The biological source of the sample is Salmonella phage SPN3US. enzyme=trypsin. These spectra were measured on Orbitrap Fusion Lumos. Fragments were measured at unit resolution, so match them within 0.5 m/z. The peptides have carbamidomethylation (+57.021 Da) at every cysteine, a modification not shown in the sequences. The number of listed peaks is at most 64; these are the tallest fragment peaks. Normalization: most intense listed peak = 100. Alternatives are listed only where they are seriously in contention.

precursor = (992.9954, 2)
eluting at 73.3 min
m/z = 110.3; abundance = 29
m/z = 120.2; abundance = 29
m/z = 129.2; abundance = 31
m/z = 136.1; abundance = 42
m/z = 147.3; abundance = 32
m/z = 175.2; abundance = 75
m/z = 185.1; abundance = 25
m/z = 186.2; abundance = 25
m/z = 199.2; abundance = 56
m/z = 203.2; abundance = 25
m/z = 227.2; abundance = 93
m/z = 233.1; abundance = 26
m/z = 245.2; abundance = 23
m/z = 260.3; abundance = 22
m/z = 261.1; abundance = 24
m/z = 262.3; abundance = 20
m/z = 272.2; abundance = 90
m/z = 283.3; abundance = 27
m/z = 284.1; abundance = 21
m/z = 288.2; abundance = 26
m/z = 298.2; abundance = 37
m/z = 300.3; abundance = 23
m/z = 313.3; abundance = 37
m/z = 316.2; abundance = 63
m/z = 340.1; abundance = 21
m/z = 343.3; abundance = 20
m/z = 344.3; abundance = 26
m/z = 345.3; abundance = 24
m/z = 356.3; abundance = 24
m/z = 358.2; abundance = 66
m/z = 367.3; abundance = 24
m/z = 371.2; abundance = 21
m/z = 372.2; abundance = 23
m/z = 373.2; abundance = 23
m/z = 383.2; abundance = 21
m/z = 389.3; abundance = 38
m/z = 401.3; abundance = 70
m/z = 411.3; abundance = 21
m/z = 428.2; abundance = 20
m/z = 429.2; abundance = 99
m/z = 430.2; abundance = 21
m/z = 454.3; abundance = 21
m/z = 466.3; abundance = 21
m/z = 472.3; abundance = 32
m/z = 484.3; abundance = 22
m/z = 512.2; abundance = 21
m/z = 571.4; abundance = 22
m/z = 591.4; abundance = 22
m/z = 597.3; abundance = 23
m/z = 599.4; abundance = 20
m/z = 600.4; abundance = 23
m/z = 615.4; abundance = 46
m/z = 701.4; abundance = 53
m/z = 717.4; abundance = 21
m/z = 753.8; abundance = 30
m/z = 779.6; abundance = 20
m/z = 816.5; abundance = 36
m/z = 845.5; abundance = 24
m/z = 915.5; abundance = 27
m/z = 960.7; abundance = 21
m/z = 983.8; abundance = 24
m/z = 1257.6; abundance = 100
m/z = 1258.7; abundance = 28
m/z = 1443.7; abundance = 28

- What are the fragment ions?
  175.2 is y1, 272.2 is y2, 401.3 is y3, 600.4 is y5, 701.4 is y6, 816.5 is y7, 915.5 is y8, 1257.6 is y11, 1443.7 is y13, 227.2 is b2, 358.2 is b3, 429.2 is b4, 599.4 is b6, 383.2 is y3-H2O, 512.2 is y4-NH3, 411.3 is b4-H2O, 199.2 is a2, 571.4 is a6, 983.8 is precursor-H2O++, 430.2 is b4 isotope, 1258.7 is y11 isotope

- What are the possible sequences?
  LLMAIGEPNMVDTAQEPR
Confidence: secure, 99%

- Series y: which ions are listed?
  y1, y2, y3, y5, y6, y7, y8, y11 and y13.

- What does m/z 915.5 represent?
  The ion y8 gives the peak at m/z 915.5; it corresponds to the last 8 residues (VDTAQEPR), charge 1+.